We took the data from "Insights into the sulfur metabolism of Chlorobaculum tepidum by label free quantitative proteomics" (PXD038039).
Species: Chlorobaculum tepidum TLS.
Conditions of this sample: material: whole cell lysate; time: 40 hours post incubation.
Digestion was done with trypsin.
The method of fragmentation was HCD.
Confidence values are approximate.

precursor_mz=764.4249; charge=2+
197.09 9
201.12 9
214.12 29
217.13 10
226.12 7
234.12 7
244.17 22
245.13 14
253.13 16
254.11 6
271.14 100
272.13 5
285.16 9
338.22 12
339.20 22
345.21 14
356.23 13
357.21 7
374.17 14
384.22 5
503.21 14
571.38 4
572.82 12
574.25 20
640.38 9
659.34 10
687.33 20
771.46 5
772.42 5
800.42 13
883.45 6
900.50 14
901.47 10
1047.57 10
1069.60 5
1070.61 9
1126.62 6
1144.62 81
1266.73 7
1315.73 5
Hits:
1) VNGLPFEEALLTPK (0.99)
Modifications: none; Theoretical neutral mass: 1526.8344 Da; Error: +0.5 ppm; Intensity explained: 75%; Source protein: Large ribosomal subunit protein uL15 (rplO, Q8KAJ0); Location: 158-171; Species: Chlorobaculum tepidum; Residues whose order the peaks leave open: V1-N2, E8-A9, P13-K14
Peak identities:
y2 244.17
y3 345.21
y5 571.38
y7 771.46
y8 900.50
y9 1047.57
y10 1144.62
y10^2+ 572.82
b2 214.12
b3 271.14
b4 384.22
y10-18 1126.62
b2-17 197.09
b3-18 253.13
b3-17 254.11
a4 356.23
internal-PF-28 217.13
internal-PF 245.13
internal-NGL 285.16
internal-PFE 374.17
internal-PFEE 503.21
internal-PFEEA 574.25
internal-PFEEAL 687.33